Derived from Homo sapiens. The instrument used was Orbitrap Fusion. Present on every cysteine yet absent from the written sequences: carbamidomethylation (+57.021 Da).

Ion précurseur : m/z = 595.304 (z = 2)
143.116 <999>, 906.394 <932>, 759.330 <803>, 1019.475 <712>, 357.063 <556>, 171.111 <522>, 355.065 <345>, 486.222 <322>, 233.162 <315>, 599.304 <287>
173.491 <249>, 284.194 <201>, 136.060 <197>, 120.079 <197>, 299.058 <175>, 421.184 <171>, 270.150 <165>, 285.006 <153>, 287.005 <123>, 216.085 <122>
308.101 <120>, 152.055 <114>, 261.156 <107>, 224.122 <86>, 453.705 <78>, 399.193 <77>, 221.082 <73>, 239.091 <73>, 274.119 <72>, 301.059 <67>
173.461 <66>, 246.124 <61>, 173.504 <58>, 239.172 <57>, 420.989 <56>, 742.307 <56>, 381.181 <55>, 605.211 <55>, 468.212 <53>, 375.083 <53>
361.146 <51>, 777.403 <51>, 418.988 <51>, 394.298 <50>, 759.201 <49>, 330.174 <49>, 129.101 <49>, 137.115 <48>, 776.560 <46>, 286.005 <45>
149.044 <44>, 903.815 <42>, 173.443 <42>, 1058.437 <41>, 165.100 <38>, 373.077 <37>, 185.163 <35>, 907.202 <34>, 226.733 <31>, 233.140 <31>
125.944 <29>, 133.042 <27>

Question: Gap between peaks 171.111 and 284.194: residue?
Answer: It works out to 113.083, which fits leucine or isoleucine (L/I) (residue mass 113.084).

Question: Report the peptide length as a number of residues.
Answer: Residues: 10.

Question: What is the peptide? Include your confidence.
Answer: AVLFCLSEDK(+8.01)
Certainty: 99%

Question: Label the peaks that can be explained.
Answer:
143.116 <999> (a2), 906.394 <932> (y7), 759.330 <803> (y6), 1019.475 <712> (y8), 357.063 <556> (unassigned), 171.111 <522> (b2), 355.065 <345> (unassigned), 486.222 <322> (y4), 233.162 <315> (int(LF-CO)), 599.304 <287> (y5)
173.491 <249> (unassigned), 284.194 <201> (b3), 136.060 <197> (unassigned), 120.079 <197> (imm. F), 299.058 <175> (unassigned), 421.184 <171> (int(LFC)), 270.150 <165> (y2), 285.006 <153> (unassigned), 287.005 <123> (unassigned), 216.085 <122> (unassigned)
308.101 <120> (int(FC)), 152.055 <114> (unassigned), 261.156 <107> (int(LF)), 224.122 <86> (unassigned), 453.705 <78> (y7(2+)), 399.193 <77> (y3), 221.082 <73> (unassigned), 239.091 <73> (unassigned), 274.119 <72> (int(CL)), 301.059 <67> (unassigned)
173.461 <66> (unassigned), 246.124 <61> (int(CL-CO)), 173.504 <58> (unassigned), 239.172 <57> (unassigned), 420.989 <56> (unassigned), 742.307 <56> (y6-NH3), 381.181 <55> (y3-H2O), 605.211 <55> (unassigned), 468.212 <53> (y4-H2O), 375.083 <53> (unassigned)
361.146 <51> (int(CLS)), 777.403 <51> (unassigned), 418.988 <51> (unassigned), 394.298 <50> (unassigned), 759.201 <49> (unassigned), 330.174 <49> (unassigned), 129.101 <49> (unassigned), 137.115 <48> (y1-H2O), 776.560 <46> (unassigned), 286.005 <45> (unassigned)
149.044 <44> (unassigned), 903.815 <42> (unassigned), 173.443 <42> (unassigned), 1058.437 <41> (unassigned), 165.100 <38> (unassigned), 373.077 <37> (unassigned), 185.163 <35> (unassigned), 907.202 <34> (unassigned), 226.733 <31> (unassigned), 233.140 <31> (unassigned)
125.944 <29> (unassigned), 133.042 <27> (imm. C(cam))

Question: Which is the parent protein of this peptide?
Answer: Cofilin-1 (CFL1, P23528), residues 35 to 44.